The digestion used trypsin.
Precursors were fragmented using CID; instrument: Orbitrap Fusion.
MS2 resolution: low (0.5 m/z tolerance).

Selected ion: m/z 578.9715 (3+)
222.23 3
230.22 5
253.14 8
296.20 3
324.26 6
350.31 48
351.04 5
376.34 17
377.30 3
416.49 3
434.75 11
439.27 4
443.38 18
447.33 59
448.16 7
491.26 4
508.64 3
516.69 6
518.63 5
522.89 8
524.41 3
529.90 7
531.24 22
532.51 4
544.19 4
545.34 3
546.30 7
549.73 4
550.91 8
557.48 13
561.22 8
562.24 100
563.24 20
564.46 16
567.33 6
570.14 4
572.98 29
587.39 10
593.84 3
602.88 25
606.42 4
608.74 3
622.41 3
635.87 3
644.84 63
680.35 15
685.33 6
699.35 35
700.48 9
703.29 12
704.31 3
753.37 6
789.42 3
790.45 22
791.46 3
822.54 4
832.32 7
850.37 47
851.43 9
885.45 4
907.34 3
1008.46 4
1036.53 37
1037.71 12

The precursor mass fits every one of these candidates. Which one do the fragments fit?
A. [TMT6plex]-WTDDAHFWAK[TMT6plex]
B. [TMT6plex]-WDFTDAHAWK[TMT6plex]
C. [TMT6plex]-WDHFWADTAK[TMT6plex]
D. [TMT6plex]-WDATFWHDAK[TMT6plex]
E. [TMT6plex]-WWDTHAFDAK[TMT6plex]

Candidate D.

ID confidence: 99%
Peak annotations: y1 376.34 | y2 447.33 | y3 562.24 | y4 699.35 | y4++ 350.31 | y5 885.45 | y5++ 443.38 | y6++ 516.69 | y7++ 567.33 | y8++ 602.88 | b2 531.24 | b4 703.29 | b5 850.37 | b6 1036.53 | b7++ 587.39 | b8++ 644.84 | b9++ 680.35 | b4-H2O 685.33 | precursor-H2O+++ 572.98 | y1 M+1 377.30 | y2 M+1 448.16 | y3 M+1 563.24 | y4 M+1 700.48 | b4 M+1 704.31 | b5 M+1 851.43 | b6 M+1 1037.71